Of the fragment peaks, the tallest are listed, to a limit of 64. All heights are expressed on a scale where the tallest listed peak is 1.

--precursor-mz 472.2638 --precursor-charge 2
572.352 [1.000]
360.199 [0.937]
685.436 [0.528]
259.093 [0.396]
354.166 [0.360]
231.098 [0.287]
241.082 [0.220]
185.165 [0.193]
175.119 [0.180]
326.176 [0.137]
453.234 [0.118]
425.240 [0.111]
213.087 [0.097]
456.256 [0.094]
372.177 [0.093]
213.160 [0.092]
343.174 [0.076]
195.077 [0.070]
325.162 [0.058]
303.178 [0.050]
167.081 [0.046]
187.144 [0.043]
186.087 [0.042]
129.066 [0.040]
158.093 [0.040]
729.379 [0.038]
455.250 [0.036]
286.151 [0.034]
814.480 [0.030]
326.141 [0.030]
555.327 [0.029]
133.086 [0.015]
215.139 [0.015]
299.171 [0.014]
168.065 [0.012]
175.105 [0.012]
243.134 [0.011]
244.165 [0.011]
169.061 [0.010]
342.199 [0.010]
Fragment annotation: 175.119 y1 +R; 303.178 y2 +Q; 360.199 y3 +G; 572.352 y5 +VL; 685.436 y6 +I; 814.480 y7 +E; 259.093 b2 +EE; 372.177 b3 +I; 158.093 y1-NH3; 286.151 y2-NH3; 343.174 y3-NH3; 456.256 y4-NH3; 555.327 y5-NH3; 241.082 b2-H2O; 354.166 b3-H2O; 453.234 b4-H2O; 231.098 a2; 185.165 internal IV-CO; 186.087 internal GQ; 213.160 internal IV; 215.139 internal EI-CO; 243.134 internal EI; 299.171 internal LGQ
Rank 1: EEIVLGQR
Match probability: 99%
Formula: C40H70N12O14
Monoisotopic mass: 942.5134 Da
Error: -0.4 ppm
Explained intensity: 86%
Bond coverage: 6 of 7
Protein: XK-related protein 3 (XKR3, Q5GH77)
Residues: 21-28

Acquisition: Species: Homo sapiens. The digesting enzyme was trypsin. Fragment ions were generated by HCD.